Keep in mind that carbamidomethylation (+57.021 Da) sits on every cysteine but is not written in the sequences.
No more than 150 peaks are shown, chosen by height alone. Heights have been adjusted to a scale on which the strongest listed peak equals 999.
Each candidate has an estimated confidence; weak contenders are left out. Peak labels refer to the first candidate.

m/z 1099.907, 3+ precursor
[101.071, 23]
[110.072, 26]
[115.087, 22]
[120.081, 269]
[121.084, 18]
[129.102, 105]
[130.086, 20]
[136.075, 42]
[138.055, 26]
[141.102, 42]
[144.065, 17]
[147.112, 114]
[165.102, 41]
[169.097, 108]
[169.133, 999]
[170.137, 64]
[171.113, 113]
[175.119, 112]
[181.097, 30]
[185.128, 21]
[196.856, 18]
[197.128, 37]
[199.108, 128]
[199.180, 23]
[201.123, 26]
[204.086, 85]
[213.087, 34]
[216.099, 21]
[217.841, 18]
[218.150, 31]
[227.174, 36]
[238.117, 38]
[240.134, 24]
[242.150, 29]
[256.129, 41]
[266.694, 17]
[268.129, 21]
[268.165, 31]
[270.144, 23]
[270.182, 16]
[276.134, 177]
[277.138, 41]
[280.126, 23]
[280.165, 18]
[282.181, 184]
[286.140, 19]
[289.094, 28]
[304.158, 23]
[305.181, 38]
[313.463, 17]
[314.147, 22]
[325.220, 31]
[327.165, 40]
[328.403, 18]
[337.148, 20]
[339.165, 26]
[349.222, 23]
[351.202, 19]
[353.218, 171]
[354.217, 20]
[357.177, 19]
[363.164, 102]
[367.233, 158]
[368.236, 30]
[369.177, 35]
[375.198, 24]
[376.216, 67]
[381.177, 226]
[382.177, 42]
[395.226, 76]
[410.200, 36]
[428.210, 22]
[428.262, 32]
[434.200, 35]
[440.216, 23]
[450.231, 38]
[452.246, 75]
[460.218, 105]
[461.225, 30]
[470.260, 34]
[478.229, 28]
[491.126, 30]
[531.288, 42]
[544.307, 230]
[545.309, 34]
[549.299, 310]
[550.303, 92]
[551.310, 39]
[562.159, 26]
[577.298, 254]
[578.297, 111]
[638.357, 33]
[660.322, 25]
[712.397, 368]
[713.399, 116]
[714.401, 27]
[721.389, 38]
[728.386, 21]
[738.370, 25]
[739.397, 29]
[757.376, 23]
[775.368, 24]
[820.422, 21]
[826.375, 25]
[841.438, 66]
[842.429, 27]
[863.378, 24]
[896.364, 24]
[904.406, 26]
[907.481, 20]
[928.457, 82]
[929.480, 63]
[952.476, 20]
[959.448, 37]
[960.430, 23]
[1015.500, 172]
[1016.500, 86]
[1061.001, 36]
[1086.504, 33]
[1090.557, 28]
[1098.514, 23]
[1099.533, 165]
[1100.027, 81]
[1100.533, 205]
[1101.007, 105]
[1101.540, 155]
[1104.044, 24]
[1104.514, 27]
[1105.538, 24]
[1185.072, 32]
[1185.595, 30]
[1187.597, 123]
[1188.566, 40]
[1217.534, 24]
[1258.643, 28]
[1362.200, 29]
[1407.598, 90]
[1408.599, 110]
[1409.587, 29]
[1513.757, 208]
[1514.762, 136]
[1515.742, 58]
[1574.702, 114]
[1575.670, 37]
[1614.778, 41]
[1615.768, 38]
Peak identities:
ion	m/z
y1	147.112
y2	218.150
y4	376.216
y6	544.307
y8	712.397
y9	841.438
y10	928.457
y11	1015.500
y13	1187.597
y14	1258.643
y17	1513.757
y17++	757.376
y18	1614.778
y26++	1185.072
b3	280.126
b4	381.177
b5	478.229
b6	577.298
y1-H2O	129.102
y1-NH3	130.086
y2-NH3	201.123
b4-H2O	363.164
b5-H2O	460.218
a5	450.231
a6	549.299
int. PAS-H2O	238.117
int. APA	240.134
int. PAS	256.129
int. PTS-H2O	268.129
int. VPA	268.165
int. APT	270.144
int. PAL	282.181
int. PTS	286.140
int. PASA	327.165
int. PALA	353.218
int. APTS	357.177
int. PTPV	395.226
int. PASAT	428.210
int. PASIT	470.260
imm Q	101.071
b4 isotope	382.177
b5-H2O isotope	461.225
y6 isotope	545.309
a6 isotope	550.303
a6 2nd isotope	551.310
b6 isotope	578.297
y8 isotope	713.399
y8 2nd isotope	714.401
y11 isotope	1016.500
y17 isotope	1514.762
y18 isotope	1615.768
Best hit: [Gln->pyro-Glu]-QAPTPVPALAPTSTPASITPASATASSEPAPASAAK
Reliability: 90%
Chemical formula: C144H233N37O51 | Calculated mass: 3296.6776 Da | Protein: UV excision repair protein RAD23 homolog B (RAD23B, P54727)

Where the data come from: Sampled organism(s): Homo sapiens. Brain homogenized in SDS buffer, ultracentrifuged; pellet solubilized in formic acid; reduced, alkylated, trypsin digested; ERLIC (amine column) fractionation into ~26 fractions; nano C18 LC on Q Exactive, data-dependent HCD top10. Conditions of this sample: run type: fraction series; material: post-mortem brain tissue; clinical group: dementia; fraction: ERLIC fraction 12. How were the ions fragmented? By HCD.